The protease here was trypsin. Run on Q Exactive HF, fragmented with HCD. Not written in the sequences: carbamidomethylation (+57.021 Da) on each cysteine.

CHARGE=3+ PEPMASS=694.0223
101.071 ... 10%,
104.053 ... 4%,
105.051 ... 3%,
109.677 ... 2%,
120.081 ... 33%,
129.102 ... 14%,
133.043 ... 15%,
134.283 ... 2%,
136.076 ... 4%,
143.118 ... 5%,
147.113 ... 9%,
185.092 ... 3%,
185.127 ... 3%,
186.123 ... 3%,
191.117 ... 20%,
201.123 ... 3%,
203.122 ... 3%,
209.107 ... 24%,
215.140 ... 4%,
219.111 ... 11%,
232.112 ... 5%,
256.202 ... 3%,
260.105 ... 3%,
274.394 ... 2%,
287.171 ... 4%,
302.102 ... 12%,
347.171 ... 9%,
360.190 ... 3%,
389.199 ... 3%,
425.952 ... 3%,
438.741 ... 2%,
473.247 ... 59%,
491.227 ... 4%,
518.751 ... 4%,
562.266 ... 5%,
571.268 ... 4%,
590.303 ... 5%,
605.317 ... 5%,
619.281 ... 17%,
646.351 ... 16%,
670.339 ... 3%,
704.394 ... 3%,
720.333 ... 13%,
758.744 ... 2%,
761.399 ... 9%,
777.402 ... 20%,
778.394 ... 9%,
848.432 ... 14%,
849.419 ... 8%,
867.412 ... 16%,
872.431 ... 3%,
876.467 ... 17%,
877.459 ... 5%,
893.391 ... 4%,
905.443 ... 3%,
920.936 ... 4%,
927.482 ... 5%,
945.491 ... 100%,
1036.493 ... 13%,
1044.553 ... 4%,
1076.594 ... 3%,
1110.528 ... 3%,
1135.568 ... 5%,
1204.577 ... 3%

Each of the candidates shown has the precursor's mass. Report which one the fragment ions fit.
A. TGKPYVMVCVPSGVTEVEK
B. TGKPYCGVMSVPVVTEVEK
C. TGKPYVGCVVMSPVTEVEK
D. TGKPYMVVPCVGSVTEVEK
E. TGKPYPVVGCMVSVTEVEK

A, which is TGKPYVMVCVPSGVTEVEK. Compare the matched b and y ions: 18 for A, 4 for B, 5 for C, 10 for D and 4 for E.

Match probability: 99%
Peak assignments: imm(M) at 104.053, y1-H2O at 129.102, imm(C(cam)) at 133.043, imm(Y) at 136.076, y1 at 147.113, internal-PS at 185.092, internal-GK at 186.123, internal-VT at 201.123, internal-VC-CO at 232.112, internal-VC at 260.105, b3 at 287.171, internal-PYV at 360.190, b7²⁺ at 389.199, b8²⁺ at 438.741, y9²⁺ at 473.247, b9²⁺ at 518.751, internal-PSGVTE at 571.268, internal-PYVMV at 590.303, y5 at 605.317, b6 at 646.351, y6 at 704.394, y7 at 761.399, b7 at 777.402, y8 at 848.432, b8 at 876.467, y9-H2O at 927.482, y9 at 945.491, b9 at 1036.493, y10 at 1044.553, b10 at 1135.568, y11 at 1204.577